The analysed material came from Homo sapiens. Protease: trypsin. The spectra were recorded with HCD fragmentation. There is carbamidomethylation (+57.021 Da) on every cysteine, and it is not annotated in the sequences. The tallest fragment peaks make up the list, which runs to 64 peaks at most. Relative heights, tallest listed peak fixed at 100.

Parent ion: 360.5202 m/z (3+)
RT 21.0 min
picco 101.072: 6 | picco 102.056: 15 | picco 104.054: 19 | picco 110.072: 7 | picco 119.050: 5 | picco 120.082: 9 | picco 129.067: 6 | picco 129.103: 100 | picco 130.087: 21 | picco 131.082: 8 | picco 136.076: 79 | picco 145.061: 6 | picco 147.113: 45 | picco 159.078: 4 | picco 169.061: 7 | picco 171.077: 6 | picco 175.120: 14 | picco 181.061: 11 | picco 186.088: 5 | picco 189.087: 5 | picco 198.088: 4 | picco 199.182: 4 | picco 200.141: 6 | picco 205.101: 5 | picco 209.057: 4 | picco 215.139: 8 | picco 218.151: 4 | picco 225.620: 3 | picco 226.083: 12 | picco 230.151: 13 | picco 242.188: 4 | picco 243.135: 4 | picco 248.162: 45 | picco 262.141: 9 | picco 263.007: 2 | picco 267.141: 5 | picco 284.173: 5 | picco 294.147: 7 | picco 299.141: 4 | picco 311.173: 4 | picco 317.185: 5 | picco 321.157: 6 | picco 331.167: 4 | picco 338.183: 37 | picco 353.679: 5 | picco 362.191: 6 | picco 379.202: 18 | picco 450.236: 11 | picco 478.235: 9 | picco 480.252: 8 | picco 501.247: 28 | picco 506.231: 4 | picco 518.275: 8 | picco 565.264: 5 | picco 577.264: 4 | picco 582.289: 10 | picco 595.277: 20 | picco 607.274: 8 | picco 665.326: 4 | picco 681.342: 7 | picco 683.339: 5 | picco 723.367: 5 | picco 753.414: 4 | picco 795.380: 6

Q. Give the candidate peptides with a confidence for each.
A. ENLKDTMTK [99%]

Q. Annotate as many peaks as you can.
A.
147.113	y1+
248.162	y2+
379.202	y3+
480.252	y4+
595.277	y5+
723.367	y6+
362.191	y6++
129.103	y1-H2O+
130.087	y1-NH3+
230.151	y2-H2O+
577.264	y5-H2O+
353.679	y6-NH3++
226.083	b2-H2O+
582.289	b5-H2O+
683.339	b6-H2O+
102.056	a1+
104.054	immonium M

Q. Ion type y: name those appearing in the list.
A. y1, y2, y3, y4, y5 and y6.

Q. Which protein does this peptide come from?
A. CD151 antigen (CD151, P48509), residues 124 to 132.

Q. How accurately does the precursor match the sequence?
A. Computed m/z 360.5182, giving +5.5 ppm error.